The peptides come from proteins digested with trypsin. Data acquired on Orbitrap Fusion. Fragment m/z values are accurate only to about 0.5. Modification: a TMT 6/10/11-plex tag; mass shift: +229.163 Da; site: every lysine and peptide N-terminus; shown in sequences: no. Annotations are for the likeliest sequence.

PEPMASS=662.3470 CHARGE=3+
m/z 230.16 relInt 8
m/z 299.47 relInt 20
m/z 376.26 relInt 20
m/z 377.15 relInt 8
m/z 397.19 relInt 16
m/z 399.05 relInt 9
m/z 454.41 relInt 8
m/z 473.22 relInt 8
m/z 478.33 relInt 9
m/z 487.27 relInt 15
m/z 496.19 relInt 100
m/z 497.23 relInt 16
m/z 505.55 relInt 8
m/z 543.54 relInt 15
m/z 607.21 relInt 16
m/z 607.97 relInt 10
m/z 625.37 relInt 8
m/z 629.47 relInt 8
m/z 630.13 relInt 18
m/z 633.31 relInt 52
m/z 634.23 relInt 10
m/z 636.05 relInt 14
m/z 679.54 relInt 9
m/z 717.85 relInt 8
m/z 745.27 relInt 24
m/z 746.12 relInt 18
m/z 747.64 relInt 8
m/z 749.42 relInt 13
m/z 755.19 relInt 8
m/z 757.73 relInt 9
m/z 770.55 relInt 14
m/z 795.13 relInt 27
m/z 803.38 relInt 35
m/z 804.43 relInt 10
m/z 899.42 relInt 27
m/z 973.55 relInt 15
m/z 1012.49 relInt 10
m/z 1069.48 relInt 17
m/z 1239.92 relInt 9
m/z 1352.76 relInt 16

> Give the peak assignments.
ion	m/z
y3	399.05
y4	496.19
y5	633.31
y7	803.38
y9	973.55
y9 2+	487.27
y14 2+	795.13
b1	397.19
b3	607.21
b5	899.42
b6	1012.49
b7	1069.48
b10	1352.76
y9-H2O 2+ or y4-H2O	478.33
b11 2+ or b12-H3PO4 2+	745.27
y4 isotope	497.23
y5 isotope	634.23
y7 isotope	804.43

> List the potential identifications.
* S[+79.9663]PIYELGLGLHPHSR: 0.98

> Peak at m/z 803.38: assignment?
At m/z 803.38 the ion is y7, which denotes the last 7 residues (GLHPHSR), charge 1+.

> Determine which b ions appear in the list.
b1, b3, b5, b6, b7 and b10.

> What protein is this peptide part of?
Heat shock protein 26 (Hsp26, P02517), residues 18 to 32.